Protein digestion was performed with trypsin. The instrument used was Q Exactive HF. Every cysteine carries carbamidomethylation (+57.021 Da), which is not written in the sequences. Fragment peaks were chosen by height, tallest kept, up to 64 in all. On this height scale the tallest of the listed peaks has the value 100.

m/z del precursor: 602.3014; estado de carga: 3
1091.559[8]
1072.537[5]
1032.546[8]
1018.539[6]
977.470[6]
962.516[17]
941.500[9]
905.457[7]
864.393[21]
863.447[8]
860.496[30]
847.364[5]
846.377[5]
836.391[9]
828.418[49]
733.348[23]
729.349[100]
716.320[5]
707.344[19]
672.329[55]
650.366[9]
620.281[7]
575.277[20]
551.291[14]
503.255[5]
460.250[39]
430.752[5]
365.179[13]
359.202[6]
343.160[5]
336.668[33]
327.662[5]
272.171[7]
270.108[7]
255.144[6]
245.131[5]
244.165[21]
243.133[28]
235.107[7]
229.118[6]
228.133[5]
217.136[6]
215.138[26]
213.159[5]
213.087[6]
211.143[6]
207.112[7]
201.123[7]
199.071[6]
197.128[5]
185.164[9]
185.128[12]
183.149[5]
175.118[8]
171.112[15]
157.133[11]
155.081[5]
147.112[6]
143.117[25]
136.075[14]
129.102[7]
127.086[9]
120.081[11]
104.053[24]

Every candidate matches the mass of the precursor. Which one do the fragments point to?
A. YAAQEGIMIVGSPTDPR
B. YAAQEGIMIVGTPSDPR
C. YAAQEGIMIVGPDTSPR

Answer: C
The b and y ion matches total 13 for A, 13 for B and 16 for C.

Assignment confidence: almost certain, 99%
Assignments: y1 (175.12), y2 (272.17), y3 (359.20), y4 (460.25), y5 (575.28), y6 (672.33), y6^2 (336.67), y7 (729.35), y7^2 (365.18), y8 (828.42), y9 (941.50), y10 (1072.54), b2 (235.11), b7 (733.35), b8 (864.39), b9 (977.47), y2-NH3 (255.14), y6-H2O^2 (327.66), b7-NH3 (716.32), b8-H2O (846.38), b8-NH3 (847.36), a2 (207.11), a8 (836.39), internal GP-CO (127.09), internal GI-CO (143.12), internal GP (155.08), internal GI (171.11), internal IV-CO (185.16), internal PD (213.09), internal IV (213.16), internal IM-CO (217.14), internal IM (245.13), internal GPD (270.11), Imm-M (104.05), Imm-Y (136.08)